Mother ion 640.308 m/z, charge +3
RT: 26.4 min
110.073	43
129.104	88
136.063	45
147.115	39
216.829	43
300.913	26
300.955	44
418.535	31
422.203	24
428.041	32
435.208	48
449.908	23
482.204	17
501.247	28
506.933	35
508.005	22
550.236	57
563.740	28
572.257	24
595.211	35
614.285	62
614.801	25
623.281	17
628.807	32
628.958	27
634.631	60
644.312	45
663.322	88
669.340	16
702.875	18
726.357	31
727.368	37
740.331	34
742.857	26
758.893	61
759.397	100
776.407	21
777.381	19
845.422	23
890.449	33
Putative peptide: DNHKHPNGENIIDC(cam)QK, high
Modifications: carbamidomethylation on C14
Elemental formula: C78H123N27O28S
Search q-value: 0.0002
Residues the ladder does not order: D1-N2, H3-H5, P6-N7, G8-E9, C14-Q15
Fragment matches: y1 at 147.115; y3 at 435.208; y4 at 550.236; y5 at 663.322; y6 at 776.407; y7 at 890.449; y11^2+ at 644.312; y14^2+ at 845.422; b7^2+ at 422.203; b10^2+ at 572.257; b13^2+ at 742.857; y1-18 at 129.104; y8-18^2+ at 501.247; b5-18 at 614.285; b10-17^2+ at 563.740; precursor-17^3+ at 634.631; immonium H at 110.073

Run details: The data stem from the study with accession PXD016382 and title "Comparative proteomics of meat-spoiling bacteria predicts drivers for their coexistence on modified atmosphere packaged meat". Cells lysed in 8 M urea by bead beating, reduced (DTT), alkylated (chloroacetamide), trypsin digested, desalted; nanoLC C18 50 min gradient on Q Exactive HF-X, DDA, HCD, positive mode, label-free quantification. Recorded for this sample: material: bacterial cells; medium: meat simulation medium; time: exponential growth phase. The proteins had been digested by trypsin. The mass spectrometer used was Q Exactive HF-X, with HCD as the fragmentation method.